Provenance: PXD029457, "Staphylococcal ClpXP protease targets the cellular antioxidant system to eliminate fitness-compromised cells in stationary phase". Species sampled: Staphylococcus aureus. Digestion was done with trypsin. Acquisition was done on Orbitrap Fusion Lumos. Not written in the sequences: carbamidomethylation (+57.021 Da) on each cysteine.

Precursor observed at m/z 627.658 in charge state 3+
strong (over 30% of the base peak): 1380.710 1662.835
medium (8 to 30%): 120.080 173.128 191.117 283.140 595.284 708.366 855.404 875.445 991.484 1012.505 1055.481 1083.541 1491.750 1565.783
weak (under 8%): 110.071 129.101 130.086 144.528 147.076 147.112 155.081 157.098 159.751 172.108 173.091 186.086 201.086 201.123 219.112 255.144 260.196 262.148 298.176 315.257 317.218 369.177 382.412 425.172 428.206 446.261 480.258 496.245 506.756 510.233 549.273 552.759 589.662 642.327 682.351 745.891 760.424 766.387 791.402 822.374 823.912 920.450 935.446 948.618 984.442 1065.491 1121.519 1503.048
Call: AFPGQPSIAHDSNIEGLK - 99%
Modified residues: none | Chemical formula: C83H129N23O27 | Monoisotopic mass: 1879.9428 Da | Explained intensity: 68% | Cleavages seen: 12 of 17 | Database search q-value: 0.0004
Fragment ions:
1380.710 y13
1662.835 y16
173.128 int SI-CO
1083.541 y10
875.445 y8
191.117 a2
283.140 int PGQ
1565.783 y15
1491.750 y14-NH3
120.080 Imm-F
1012.505 y9
201.123 int SI
506.756 y9++
147.112 y1
682.351 y13-NH3++
760.424 y7
219.112 b2
155.081 int PG
129.101 y1-H2O
317.218 y3
642.327 y12++
110.071 Imm-H
552.759 b11-NH3++
446.261 y4
298.176 int PSI
186.086 int GQ
130.086 y1-NH3
260.196 y2